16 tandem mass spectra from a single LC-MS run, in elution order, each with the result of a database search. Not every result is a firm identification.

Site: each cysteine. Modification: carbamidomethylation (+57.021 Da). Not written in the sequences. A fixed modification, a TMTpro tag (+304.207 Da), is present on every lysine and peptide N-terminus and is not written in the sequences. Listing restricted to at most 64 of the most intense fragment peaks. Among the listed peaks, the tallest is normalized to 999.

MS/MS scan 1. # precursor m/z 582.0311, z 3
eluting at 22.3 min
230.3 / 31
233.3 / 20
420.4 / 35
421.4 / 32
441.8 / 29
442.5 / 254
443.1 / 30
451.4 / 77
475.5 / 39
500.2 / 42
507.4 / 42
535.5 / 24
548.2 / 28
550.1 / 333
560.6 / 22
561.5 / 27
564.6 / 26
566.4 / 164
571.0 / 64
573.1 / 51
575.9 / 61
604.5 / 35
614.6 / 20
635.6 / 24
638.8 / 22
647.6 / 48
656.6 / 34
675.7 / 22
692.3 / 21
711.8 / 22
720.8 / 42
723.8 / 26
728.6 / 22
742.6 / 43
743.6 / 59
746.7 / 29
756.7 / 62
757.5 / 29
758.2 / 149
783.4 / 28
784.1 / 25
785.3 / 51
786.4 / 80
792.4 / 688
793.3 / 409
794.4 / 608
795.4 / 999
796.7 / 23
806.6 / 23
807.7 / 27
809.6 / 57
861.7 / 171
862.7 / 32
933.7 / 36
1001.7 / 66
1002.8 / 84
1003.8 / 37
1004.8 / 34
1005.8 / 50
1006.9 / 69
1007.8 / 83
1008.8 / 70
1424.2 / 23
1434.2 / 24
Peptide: GLEAADKK
Match probability: 90%
Peak annotations:
442.5: y2^2
451.4: y1
475.5: b2
535.5: y4^2
571.0: y5^2
604.5: b3
635.6: y6^2
647.6: b7^2
861.7: b6
862.7: b6 iso1

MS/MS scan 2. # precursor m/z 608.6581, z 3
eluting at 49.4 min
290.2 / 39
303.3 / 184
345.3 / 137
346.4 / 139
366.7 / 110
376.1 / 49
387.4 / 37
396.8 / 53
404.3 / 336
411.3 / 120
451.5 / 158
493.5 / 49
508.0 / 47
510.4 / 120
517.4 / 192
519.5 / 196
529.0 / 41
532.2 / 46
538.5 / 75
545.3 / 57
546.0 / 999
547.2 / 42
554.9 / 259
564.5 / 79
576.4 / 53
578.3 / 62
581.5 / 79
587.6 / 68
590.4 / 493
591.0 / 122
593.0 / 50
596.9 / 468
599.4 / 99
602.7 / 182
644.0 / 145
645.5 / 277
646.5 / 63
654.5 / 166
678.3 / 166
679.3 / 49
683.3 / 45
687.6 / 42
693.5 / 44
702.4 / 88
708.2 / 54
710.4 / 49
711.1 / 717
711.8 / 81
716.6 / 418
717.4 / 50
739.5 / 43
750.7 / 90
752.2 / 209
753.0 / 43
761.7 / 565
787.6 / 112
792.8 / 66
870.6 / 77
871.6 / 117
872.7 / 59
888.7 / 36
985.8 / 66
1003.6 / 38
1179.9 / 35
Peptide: SWTAADTAAQITQR
Match probability: 99%
Peak annotations:
303.3: y2
387.4: y3-17
404.3: y3
411.3: b5^2
510.4: b7-18^2
517.4: y4
519.5: b7^2
546.0: b8-18^2
554.9: b8^2
581.5: b9-18^2
590.4: b9^2
602.7: precursor-18^3
645.5: y5
646.5: y5 iso1
654.5: b10^2
711.1: b11^2
716.6: y6
717.4: y6 iso1
761.7: b12^2
787.6: y7
870.6: y8-18
871.6: y8-17
872.7: y8-17 iso1
888.7: y8
1003.6: y9
1179.9: b9

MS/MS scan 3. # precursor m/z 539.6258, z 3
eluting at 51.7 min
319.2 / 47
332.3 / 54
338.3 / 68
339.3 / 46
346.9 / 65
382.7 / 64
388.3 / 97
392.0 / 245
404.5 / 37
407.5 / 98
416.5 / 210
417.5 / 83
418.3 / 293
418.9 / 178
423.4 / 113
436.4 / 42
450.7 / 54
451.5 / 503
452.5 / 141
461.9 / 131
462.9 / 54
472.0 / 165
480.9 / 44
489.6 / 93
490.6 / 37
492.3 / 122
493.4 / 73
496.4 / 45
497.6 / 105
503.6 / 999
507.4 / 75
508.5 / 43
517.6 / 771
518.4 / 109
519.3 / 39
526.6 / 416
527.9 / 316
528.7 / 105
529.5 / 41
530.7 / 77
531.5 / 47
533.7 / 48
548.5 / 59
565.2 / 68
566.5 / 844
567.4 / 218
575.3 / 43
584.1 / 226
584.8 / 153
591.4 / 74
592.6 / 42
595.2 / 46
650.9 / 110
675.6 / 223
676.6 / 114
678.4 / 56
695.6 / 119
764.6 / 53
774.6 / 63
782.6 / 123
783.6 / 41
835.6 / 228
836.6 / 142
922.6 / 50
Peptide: ALWCSEDK
Match probability: 99%
Peak annotations:
392.0: y4^2
418.3: b4^2
451.5: y1
452.5: y1 iso1
461.9: b5^2
472.0: y5^2
489.6: b2
490.6: b2 iso1
517.6: b6-18^2
526.6: b6^2
548.5: y2-18
566.5: y2
567.4: y2 iso1
584.1: b7^2
675.6: b3
676.6: b3 iso1
695.6: y3
764.6: y4-18
782.6: y4
783.6: y4 iso1
835.6: b4
836.6: b4 iso1
922.6: b5

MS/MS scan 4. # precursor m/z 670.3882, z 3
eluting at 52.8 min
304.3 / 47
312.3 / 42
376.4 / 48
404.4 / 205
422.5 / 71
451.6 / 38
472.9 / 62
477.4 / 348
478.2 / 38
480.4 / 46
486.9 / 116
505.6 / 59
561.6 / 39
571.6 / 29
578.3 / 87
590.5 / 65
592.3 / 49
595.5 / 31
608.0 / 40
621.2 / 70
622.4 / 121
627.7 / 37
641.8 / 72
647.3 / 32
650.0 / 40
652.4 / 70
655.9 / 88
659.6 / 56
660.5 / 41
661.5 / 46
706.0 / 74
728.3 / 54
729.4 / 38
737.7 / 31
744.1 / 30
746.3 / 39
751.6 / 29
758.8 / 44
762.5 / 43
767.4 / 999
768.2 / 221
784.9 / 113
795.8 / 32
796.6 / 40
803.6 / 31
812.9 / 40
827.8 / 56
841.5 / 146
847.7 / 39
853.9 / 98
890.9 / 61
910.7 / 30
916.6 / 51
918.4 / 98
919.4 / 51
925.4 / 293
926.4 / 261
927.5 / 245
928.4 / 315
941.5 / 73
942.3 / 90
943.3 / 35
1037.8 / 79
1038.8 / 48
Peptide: GDLPREPLVATNLPGR
Match probability: 95%
Peak annotations:
477.4: b2
478.2: b2 iso1
486.9: b6^2
590.5: b3
767.4: y14^2
784.9: b12^2
918.4: b15^2
1037.8: y10
1038.8: y10 iso1

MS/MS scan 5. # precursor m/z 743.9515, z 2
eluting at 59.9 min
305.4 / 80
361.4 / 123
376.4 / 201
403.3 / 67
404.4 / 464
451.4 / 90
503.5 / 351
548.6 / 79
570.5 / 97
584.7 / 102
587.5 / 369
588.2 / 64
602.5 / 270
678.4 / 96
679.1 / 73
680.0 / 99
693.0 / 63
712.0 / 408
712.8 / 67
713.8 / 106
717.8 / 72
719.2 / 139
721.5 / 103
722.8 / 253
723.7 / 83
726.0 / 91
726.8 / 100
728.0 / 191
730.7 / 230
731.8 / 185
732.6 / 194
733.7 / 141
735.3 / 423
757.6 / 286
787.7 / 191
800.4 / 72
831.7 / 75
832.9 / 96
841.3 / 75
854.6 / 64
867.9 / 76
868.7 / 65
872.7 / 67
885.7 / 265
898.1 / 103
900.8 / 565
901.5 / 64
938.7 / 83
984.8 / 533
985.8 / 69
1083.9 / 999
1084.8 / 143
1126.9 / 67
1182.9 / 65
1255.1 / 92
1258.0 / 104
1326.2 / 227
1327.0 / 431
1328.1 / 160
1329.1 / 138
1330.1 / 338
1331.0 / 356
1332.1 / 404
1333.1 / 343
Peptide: VVVQGIPEVSR
Match probability: 99%
Peak annotations:
361.4: y3
376.4: a1
404.4: b1
503.5: b2
570.5: y5-17
584.7: b3-18
587.5: y5
602.5: b3
730.7: b4
735.3: precursor-18^2
757.6: y7
787.7: b5
872.7: a6
885.7: y8
900.8: b6
984.8: y9
985.8: y9 iso1
1083.9: y10
1084.8: y10 iso1
1126.9: b8

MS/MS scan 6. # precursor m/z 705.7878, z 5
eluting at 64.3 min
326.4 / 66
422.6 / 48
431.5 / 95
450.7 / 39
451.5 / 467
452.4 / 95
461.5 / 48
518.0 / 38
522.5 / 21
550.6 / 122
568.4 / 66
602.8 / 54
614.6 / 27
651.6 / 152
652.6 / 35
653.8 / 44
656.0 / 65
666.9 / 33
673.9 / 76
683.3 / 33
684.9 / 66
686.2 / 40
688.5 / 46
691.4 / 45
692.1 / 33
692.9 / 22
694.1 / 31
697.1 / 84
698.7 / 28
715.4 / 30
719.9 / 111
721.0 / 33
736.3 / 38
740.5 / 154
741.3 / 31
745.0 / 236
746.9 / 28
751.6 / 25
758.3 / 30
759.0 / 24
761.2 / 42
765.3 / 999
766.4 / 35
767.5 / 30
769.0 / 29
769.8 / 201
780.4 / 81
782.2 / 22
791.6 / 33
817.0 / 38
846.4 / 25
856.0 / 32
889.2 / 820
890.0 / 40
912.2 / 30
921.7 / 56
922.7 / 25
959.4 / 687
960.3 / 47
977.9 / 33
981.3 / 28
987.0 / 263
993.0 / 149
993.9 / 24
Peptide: SEAEEAITSFNGHKPPGSSEPITVK
Match probability: 90%
Peak annotations:
431.5: y5^2
451.5: y1
452.4: y1 iso1
550.6: y2
651.6: y3
652.6: y3 iso1
719.9: y15^3
889.2: b20^3
921.7: b6
922.7: b6 iso1
993.0: b23^3 or y13^2

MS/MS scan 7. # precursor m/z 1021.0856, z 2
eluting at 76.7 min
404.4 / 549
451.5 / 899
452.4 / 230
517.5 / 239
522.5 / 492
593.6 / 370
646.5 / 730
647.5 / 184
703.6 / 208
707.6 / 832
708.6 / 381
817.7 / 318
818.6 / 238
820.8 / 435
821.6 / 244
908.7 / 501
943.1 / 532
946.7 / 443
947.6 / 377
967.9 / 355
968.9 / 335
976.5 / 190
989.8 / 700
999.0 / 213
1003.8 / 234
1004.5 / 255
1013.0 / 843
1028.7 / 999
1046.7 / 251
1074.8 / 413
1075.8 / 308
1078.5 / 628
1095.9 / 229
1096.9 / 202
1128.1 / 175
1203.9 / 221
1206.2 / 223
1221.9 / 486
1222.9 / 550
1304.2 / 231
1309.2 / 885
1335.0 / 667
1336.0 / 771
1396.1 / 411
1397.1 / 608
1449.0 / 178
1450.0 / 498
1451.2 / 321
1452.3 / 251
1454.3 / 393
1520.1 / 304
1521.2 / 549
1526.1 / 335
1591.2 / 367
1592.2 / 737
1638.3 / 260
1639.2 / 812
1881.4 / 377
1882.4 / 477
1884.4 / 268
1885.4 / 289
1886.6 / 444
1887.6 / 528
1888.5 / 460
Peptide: VLEGNEQFINAAK
Match probability: 99%
Peak annotations:
404.4: b1
451.5: y1
452.4: y1 iso1
517.5: b2
522.5: y2
593.6: y3
646.5: b3
647.5: b3 iso1
703.6: b4
707.6: y4
708.6: y4 iso1
817.7: b5
820.8: y5
821.6: y5 iso1
946.7: b6
967.9: y6
1046.7: a7
1095.9: y7
1096.9: y7 iso1
1335.0: b9
1396.1: y10
1449.0: b10

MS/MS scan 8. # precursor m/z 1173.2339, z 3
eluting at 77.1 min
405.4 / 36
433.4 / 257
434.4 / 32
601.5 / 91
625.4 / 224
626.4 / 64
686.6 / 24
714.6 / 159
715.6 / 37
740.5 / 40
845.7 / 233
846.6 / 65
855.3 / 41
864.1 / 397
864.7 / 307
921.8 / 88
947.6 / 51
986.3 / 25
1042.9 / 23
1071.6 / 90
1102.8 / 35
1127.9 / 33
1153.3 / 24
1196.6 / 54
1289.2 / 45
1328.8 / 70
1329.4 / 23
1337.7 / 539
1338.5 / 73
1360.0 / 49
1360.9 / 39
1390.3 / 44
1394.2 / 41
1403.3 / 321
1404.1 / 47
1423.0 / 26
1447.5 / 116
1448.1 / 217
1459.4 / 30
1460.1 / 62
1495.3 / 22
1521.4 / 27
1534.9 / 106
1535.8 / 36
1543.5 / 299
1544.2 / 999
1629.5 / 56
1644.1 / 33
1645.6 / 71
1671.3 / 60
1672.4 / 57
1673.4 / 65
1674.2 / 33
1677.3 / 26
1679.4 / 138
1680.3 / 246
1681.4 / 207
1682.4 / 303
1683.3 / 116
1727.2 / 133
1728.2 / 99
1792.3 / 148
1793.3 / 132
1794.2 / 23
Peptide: QPAIMPGQSYGLEDGSCSYKDFSESR
Match probability: 99%
Peak annotations:
405.4: a1
433.4: b1
434.4: b1 iso1
601.5: b3
625.4: y5
626.4: y5 iso1
686.6: a4
714.6: b4
715.6: b4 iso1
740.5: y6
845.7: b5
846.6: b5 iso1
864.1: y12^2
921.8: y13^2
986.3: y14^2
1042.9: y15^2
1127.9: b8
1423.0: y9
1447.5: b21^2
1459.4: y23^2
1543.5: y25^2
1727.2: y12
1728.2: y12 iso1
1792.3: b14
1793.3: b14 iso1

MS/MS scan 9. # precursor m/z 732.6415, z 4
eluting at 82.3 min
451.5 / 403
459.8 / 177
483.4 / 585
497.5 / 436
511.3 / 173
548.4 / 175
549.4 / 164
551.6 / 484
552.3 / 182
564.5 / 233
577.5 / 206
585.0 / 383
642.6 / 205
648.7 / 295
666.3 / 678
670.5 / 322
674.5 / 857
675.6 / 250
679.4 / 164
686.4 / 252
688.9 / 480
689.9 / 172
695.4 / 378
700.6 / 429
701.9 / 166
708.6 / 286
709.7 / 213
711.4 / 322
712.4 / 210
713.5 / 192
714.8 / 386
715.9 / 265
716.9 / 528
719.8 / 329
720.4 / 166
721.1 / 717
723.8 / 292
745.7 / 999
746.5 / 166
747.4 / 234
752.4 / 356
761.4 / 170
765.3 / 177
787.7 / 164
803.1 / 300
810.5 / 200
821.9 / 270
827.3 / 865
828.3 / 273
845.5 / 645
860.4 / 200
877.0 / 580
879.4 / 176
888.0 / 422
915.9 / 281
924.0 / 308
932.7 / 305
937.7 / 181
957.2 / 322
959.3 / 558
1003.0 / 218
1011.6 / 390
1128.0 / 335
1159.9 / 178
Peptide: DLKPSNILYVDESGNPECLR
Match probability: 90%
Peak annotations:
483.4: b3^2
577.5: y4
674.5: y5
675.6: y5 iso1
719.8: y12^2
745.7: b8^2
845.5: y7
877.0: b10^2
937.7: a3
1128.0: b15^2

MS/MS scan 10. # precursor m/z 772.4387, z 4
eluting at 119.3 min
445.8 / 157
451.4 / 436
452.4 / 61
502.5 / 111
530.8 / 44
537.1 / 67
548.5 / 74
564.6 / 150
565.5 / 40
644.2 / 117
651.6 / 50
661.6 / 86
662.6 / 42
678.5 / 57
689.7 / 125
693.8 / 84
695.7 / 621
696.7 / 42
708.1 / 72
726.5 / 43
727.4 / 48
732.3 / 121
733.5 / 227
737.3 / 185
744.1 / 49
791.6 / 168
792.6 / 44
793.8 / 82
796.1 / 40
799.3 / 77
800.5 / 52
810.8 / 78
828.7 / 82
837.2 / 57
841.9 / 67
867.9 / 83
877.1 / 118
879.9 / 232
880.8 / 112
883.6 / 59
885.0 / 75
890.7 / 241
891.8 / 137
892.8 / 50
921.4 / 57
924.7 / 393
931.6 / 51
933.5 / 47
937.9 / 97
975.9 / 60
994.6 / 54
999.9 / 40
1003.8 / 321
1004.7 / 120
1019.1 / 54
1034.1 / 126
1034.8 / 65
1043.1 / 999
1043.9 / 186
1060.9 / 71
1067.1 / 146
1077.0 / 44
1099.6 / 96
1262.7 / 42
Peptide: DEELVLPINSSLSVTLHQDQLK
Match probability: 99%
Peak annotations:
451.4: y1
452.4: y1 iso1
502.5: b6^2
537.1: y6^2
564.6: y2
565.5: y2 iso1
644.2: y8^2
678.5: b3
693.8: y9^2
695.7: y16^3
733.5: y17^3
737.3: y10^2
791.6: b4
792.6: b4 iso1
793.8: y11^2
837.2: y12^2
890.7: b5
891.8: b5 iso1
937.9: y14^2
1003.8: b6
1004.7: b6 iso1
1043.1: y16^2
1099.6: y17^2

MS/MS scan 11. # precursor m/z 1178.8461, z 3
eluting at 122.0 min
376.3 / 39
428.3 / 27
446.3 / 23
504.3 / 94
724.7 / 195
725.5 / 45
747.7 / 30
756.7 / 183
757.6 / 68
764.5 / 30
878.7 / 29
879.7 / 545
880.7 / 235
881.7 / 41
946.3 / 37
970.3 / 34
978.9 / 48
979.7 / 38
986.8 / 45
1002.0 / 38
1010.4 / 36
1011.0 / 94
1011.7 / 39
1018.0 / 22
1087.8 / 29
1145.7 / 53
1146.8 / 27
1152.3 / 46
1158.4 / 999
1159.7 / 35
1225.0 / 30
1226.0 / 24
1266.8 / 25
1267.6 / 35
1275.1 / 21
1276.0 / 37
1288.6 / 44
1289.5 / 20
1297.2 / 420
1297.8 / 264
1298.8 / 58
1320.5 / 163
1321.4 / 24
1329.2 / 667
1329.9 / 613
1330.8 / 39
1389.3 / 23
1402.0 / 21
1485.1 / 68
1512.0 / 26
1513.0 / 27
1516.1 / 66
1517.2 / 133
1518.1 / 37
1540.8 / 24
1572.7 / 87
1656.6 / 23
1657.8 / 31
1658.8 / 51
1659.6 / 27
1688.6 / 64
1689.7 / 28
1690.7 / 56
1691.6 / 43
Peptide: AQPYDPNFYDETYDYGGFTMM[Oxidation]FDDRR
Match probability: 50%
Other candidates: AQPYDPNFYDETYDYGGFTM[Oxidation]MFDDRR (40%)
Too few site-determining ions to place the modification firmly.
Peak annotations, taking the likeliest candidate:
376.3: b1
504.3: b2
756.7: y12^2
764.5: b4
879.7: b5
880.7: b5 iso1
986.8: y7
1087.8: y8
1512.0: y12
1513.0: y12 iso1

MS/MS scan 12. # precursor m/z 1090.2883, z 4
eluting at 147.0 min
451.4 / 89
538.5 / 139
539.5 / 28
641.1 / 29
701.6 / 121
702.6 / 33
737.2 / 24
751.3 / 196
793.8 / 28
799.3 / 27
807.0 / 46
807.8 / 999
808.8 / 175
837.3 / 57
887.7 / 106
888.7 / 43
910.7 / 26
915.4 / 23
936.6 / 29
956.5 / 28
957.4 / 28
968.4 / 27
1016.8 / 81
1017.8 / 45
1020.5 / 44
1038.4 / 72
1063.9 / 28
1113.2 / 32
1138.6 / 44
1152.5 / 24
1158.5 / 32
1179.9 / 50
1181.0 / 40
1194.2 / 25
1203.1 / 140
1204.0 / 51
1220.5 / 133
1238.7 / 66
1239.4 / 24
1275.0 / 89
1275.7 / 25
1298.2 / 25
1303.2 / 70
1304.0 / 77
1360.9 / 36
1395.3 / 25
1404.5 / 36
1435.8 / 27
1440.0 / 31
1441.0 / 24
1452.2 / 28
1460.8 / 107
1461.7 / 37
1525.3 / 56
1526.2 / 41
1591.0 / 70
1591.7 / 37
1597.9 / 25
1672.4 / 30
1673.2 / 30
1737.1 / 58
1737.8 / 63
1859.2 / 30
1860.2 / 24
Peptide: DKNGQEGYIPSNYVTEAEDSIEMYEWYSK
Match probability: 90%
Peak annotations:
451.4: y1
538.5: y2
539.5: y2 iso1
641.1: b6^2
701.6: y3
702.6: y3 iso1
751.3: b8^2
807.8: b9^2
887.7: y4
888.7: y4 iso1
1016.8: y5
1017.8: y5 iso1
1038.4: b13^2
1179.9: y6
1181.0: y6 iso1
1203.1: b16^2
1440.0: y8
1441.0: y8 iso1

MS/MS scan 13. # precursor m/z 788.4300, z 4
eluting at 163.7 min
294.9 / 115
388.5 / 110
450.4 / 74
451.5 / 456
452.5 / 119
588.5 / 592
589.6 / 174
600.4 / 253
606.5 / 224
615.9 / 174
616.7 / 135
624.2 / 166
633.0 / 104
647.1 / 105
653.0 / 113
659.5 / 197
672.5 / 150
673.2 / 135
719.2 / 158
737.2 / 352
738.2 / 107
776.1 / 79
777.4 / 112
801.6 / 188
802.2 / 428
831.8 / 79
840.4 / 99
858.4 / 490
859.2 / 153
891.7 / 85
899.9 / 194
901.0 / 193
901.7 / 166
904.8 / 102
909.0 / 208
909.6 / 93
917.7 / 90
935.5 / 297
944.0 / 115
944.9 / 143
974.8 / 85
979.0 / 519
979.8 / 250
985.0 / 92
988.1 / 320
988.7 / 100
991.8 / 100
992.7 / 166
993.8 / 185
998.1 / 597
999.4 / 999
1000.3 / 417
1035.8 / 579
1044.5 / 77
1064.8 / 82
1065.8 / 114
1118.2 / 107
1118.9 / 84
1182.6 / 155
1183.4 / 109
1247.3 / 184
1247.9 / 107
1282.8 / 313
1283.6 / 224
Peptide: VRDQLGQELEELTASLFEEAHK
Match probability: 99%
Peak annotations:
294.9: y2^2
451.5: y1
452.5: y1 iso1
588.5: y2
589.6: y2 iso1
615.9: b8^2
633.0: y8^2
659.5: y3
672.5: b9^2
719.2: y10^2
737.2: b10^2
801.6: b11^2
840.4: y12^2
858.4: b12^2
904.8: y13^2
909.0: b13^2
917.7: y5
944.0: b14^2
1044.5: b16^2
1064.8: y6

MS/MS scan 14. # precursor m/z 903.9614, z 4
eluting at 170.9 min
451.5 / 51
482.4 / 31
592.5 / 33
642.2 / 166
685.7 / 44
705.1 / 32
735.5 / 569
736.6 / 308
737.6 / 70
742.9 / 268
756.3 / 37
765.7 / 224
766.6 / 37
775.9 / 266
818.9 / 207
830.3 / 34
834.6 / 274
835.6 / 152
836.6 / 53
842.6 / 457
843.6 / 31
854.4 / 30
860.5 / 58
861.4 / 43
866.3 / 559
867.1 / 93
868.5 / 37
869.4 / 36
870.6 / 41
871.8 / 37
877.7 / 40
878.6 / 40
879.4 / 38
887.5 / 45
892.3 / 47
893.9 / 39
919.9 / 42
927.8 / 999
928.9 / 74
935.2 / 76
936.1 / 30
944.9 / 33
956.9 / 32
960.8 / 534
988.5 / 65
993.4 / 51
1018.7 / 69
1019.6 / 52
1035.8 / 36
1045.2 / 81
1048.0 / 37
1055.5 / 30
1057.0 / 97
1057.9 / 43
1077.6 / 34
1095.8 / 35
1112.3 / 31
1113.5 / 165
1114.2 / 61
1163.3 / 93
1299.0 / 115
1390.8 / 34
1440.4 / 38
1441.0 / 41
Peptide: SLRDDYEVSCPELDQLVEAALAVPGVYGSR
Match probability: 90%
Peak annotations:
482.4: y4
642.2: b8^2
735.5: y7
736.6: y7 iso1
742.9: y15-18^2 or y15-17^2
765.7: b10^2
834.6: y8
835.6: y8 iso1
887.5: y9-18
1018.7: y10
1019.6: y10 iso1
1113.5: b16^2

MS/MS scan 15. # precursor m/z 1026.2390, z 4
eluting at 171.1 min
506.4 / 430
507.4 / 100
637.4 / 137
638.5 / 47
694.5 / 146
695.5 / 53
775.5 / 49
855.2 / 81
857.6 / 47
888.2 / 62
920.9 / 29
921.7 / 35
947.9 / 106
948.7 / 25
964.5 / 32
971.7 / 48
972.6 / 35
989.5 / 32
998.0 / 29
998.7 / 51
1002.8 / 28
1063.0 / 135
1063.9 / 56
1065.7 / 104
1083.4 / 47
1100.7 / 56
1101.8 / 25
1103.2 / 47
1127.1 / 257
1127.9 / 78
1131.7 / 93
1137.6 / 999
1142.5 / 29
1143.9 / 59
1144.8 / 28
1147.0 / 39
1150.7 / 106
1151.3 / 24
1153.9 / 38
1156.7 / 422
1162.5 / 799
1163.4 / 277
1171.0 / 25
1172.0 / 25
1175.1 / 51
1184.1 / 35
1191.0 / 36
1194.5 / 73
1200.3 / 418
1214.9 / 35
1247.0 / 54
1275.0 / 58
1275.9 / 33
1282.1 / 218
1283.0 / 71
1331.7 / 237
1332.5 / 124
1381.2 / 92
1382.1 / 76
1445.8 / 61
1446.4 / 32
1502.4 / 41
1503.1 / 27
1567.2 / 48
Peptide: GSDWLGDQDAIHYMTEQAPAAVVELENYGMPFSR
Match probability: 90%
Peak annotations:
506.4: y4
507.4: y4 iso1
637.4: y5
638.5: y5 iso1
694.5: y6
695.5: y6 iso1
857.6: y7
947.9: b14^2
971.7: y8
972.6: y8 iso1
998.0: b15^2
1063.0: b16^2
1100.7: y9
1101.8: y9 iso1
1162.5: b18^2
1282.1: b21^2

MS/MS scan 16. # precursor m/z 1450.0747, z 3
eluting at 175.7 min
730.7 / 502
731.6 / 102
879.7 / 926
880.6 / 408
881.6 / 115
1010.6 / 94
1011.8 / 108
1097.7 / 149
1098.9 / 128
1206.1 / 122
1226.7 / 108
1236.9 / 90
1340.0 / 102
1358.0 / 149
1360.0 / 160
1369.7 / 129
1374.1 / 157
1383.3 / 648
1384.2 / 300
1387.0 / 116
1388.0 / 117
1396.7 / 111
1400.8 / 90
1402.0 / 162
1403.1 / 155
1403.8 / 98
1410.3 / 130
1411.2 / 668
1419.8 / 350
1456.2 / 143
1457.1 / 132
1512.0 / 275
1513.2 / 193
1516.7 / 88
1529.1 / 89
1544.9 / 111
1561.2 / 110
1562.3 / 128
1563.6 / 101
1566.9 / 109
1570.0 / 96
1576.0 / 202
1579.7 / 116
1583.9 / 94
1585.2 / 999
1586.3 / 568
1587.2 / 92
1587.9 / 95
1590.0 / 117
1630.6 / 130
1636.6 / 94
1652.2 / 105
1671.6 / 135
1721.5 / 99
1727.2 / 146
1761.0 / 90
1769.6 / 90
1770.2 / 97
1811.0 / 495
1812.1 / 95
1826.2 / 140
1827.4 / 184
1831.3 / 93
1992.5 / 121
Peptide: QALIPVDEDGLEPQVCVIELGGTVGDIESMPFIEAFR
Match probability: 90%
Peak annotations:
730.7: b4
731.6: b4 iso1
879.7: y7
880.6: y7 iso1
1010.6: y8
1097.7: y9
1098.9: y9 iso1
1206.1: b19^2
1226.7: y10
1340.0: y11
1456.2: b11
1457.1: b11 iso1
1512.0: y13
1513.2: y13 iso1
1562.3: b27^2
1585.2: b12
1586.3: b12 iso1
1590.0: y29^2
1826.2: y17

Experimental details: The sample comes from Homo sapiens. Conditions of this sample: strain: Ramos; material: cells. Proteolysis was carried out with trypsin. MS/MS fragmentation: CID. The fragment scans are low resolution (about ±0.5 m/z).